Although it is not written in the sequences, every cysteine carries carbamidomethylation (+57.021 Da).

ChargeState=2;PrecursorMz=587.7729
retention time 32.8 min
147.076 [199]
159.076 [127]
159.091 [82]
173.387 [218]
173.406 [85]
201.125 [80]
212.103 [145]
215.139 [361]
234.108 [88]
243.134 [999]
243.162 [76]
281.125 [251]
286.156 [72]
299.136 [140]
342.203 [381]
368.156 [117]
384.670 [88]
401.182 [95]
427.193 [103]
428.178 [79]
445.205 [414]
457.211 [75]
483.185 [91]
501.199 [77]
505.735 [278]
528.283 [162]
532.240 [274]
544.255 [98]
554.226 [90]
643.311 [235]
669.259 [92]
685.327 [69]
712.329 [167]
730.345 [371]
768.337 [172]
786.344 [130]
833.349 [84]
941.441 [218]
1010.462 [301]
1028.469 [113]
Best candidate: LEVWDSPNSAG [99%]
Modified residues: none | Formula: C51H75N13O19 | Calculated monoisotopic mass: 1173.5302 Da | Error: +0.9 ppm | Matched intensity: 75% | Cleavages seen: 7 of 10 | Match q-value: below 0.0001 | Source protein: Inositol-3-phosphate synthase (ino1, A0A0D8FT57) | Taxon: Ferrimicrobium acidiphilum | Termini: one end was not made by the enzyme | Order taken from the database: L1-E2, P7-N8, A10-G11
Annotation:
y2	147.076
int(SA)	159.076
imm W	159.091
int(PN)	212.103
a2	215.139
y3	234.108
b2	243.134
int(SPN-H2O)	281.125
int(VW)	286.156
int(SPN)	299.136
b3	342.203
int(VWD)	401.182
y5-H2O	427.193
y5-NH3	428.178
y5	445.205
b4	528.283
y6	532.240
b5	643.311
b6-H2O	712.329
b6	730.345
y8	833.349
b8	941.441
b9-H2O	1010.462
b9	1028.469

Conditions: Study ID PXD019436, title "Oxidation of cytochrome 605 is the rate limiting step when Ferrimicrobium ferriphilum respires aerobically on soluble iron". Source organism: Ferrimicrobium acidiphilum DSM 19497. Sample conditions: run type: fraction series; strain: DSM 19497; material: cells; fraction: basic reverse phase fraction 05. The proteins underwent trypsin digestion. Peptides were fragmented with HCD and the spectra were recorded on Orbitrap Fusion.